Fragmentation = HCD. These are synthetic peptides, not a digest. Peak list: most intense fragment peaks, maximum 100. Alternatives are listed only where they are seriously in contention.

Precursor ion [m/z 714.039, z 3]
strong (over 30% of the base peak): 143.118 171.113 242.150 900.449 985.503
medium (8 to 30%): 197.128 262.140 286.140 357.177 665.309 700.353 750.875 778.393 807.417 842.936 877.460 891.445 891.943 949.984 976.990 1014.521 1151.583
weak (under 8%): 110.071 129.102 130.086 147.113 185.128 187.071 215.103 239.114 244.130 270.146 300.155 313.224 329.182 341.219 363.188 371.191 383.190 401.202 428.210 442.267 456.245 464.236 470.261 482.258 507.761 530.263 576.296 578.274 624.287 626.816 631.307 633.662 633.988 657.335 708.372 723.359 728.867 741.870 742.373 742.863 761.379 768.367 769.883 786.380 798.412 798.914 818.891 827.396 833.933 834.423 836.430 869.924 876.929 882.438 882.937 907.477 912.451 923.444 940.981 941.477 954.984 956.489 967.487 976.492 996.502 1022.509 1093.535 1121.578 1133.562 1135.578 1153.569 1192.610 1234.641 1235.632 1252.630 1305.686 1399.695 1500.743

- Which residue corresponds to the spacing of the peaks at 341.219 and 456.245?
  The difference is 115.026, which corresponds to aspartate (D), residue mass 115.027.

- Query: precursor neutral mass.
  Take the m/z, subtract 1.00728, multiply what remains by 3, and you get 2139.095 Da.

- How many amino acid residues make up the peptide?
  Peptide length = 20 residues.

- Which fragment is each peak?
  y(1) 147.113, y(2) 262.140, y(3) 363.188, y(4) 464.236, y(5) 578.274, y(6) 665.309, y(7) 778.393, y(8) 877.460, y(9) 1014.521, y(9)^2 507.761, y(10) 1151.583, y(10)^2 576.296, y(11) 1252.630, y(11)^2 626.816, y(12) 1399.695, y(12)^2 700.353, y(13) 1500.743, y(13)^2 750.875, y(14)^2 807.417, y(15)^2 842.936, y(16)^2 900.449, y(17)^2 949.984, y(17)^3 633.662, y(18)^2 985.503, y(18)^3 657.335, b(2) 171.113, b(3) 242.150, b(4) 341.219, b(5) 456.245, y(1)-H2O 129.102, y(1)-NH3 130.086, y(2)-H2O 244.130, y(9)-H2O 996.502, y(10)-H2O 1133.562, y(13)-H2O^2 741.870, y(14)-H2O^2 798.412, y(15)-H2O^2 833.933, y(15)-NH3^2 834.423, y(16)-H2O^2 891.445, y(16)-NH3^2 891.943, y(17)-H2O^2 940.981, y(17)-NH3^2 941.477, y(18)-H2O^2 976.492, y(18)-NH3^2 976.990, a(2) 143.118, a(4) 313.224, internal-IA 185.128, internal-DA 187.071, internal-VD 215.103, internal-TH 239.114, internal-AVD 286.140, internal-DAL 300.155, internal-AVDA 357.177, internal-DALT 401.202, imm(H) 110.071, y(13)-H2O^2 M+1 742.373, y(14)-H2O^2 M+1 798.914

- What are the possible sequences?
  GIAVDALTFTHHVISNTTDK 99%